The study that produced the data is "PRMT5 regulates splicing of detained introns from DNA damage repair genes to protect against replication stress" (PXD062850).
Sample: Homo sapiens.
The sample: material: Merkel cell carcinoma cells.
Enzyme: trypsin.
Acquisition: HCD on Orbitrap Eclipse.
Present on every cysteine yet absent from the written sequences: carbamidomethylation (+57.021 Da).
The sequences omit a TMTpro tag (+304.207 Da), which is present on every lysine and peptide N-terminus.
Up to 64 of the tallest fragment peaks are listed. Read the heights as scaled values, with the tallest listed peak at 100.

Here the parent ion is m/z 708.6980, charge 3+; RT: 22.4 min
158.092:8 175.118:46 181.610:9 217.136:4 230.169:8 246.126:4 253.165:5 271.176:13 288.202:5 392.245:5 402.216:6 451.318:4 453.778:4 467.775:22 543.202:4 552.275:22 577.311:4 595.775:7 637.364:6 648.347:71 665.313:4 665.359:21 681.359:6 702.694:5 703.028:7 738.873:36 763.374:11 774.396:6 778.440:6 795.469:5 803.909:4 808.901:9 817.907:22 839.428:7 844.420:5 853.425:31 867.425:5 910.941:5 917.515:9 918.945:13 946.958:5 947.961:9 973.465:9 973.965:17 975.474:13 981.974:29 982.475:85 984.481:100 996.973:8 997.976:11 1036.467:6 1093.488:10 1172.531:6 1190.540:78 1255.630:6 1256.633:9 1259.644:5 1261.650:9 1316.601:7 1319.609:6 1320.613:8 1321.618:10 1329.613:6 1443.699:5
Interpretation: SCILRPGGSEDASAMLR, 0.99
Chemical formula: C81[13C]7H151N25[15N]2O29S2
Mass error: -3.1 ppm
Share of listed intensity explained: 55%
Source protein: Thimet oligopeptidase (THOP1, P52888)
Precursor neutral mass: 2123.072 Da
Residues the ladder does not order: G8-E10
Assigned peaks:
y1-NH3: 158.09
y1: 175.12
y2-NH3: 271.18
y2: 288.20
b1: 392.25
y3-NH3: 402.22
b5++: 467.78
internal-PGGSED: 543.20
b2: 552.28
y5: 577.31
y12++: 595.78
a3: 637.36
y6: 648.35
y13-NH3++: 665.31
b3: 665.36
b10++: 681.36
precursor-H2O+++: 702.69
precursor-NH3+++: 703.03
b11++: 738.87
y7: 763.37
b12++: 774.40
b4: 778.44
b13-H2O++: 808.90
b13++: 817.91
b14-H2O++: 844.42
b14++: 853.43
b5-NH3: 917.52
b15++: 918.95
y10: 1036.47
y11: 1093.49
y12-H2O: 1172.53
y12: 1190.54
y13-NH3: 1329.61